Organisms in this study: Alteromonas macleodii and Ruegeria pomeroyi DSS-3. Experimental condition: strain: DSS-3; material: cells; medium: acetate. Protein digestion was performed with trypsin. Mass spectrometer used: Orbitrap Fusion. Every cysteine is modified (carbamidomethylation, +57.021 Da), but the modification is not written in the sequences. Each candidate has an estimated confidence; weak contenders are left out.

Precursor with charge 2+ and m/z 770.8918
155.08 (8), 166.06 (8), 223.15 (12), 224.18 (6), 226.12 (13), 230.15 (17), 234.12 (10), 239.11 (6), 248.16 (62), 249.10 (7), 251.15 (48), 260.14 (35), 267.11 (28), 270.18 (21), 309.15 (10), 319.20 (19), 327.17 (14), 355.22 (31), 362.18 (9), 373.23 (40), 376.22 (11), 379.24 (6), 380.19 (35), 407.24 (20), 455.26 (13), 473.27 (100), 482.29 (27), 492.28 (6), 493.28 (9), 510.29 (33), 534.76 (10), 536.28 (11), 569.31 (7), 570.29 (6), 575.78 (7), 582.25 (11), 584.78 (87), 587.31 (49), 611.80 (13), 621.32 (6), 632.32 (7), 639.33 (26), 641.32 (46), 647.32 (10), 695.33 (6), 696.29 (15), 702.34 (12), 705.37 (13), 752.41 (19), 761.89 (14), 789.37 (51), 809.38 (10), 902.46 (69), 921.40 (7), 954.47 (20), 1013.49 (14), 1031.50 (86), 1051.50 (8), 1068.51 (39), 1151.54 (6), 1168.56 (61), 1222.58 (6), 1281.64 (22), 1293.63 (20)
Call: MKLHELSDNPGATK, probability 99%
Modified residues: none; Chemical formula: C65H109N19O22S; Calculated monoisotopic mass: 1539.7715 Da; Precursor error: -1.6 ppm; Intensity explained: 89%; Cleavages seen: 12 of 13; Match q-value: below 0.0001; From protein: Large ribosomal subunit protein uL15 (rplO, Q5LW38); Location: 1-14; Observed mass: 1539.769 Da; Order taken from the database: T13-K14
Peak labels:
- 155.08: internal PG
- 223.15: internal LH-CO
- 226.12: internal PGA
- 230.15: y2-H2O
- 239.11: internal HE-CO
- 248.16: y2
- 249.10: internal HE-H2O
- 251.15: internal LH
- 260.14: b2
- 267.11: internal HE
- 319.20: y3
- 327.17: internal PGAT
- 355.22: b3-H2O
- 373.23: b3
- 376.22: y4
- 379.24: internal KLH
- 380.19: internal LHE
- 455.26: y5-H2O
- 473.27: y5
- 482.29: a4
- 492.28: b4-H2O
- 493.28: internal LHEL
- 510.29: b4
- 534.76: b9^2
- 569.31: y6-H2O
- 570.29: y6-NH3
- 575.78: y11-H2O^2
- 584.78: y11^2
- 587.31: y6
- 611.80: b11^2
- 621.32: b5-H2O
- 632.32: y12-H2O^2
- 639.33: b5
- 641.32: y12^2
- 647.32: b12^2
- 702.34: y7
- 705.37: y13^2
- 752.41: b6
- 761.89: p-H2O^2
- 789.37: y8
- 902.46: y9
- 954.47: b8
- 1013.49: y10-H2O
- 1031.50: y10
- 1068.51: b9
- 1168.56: y11
- 1222.58: b11
- 1281.64: y12
- 1293.63: b12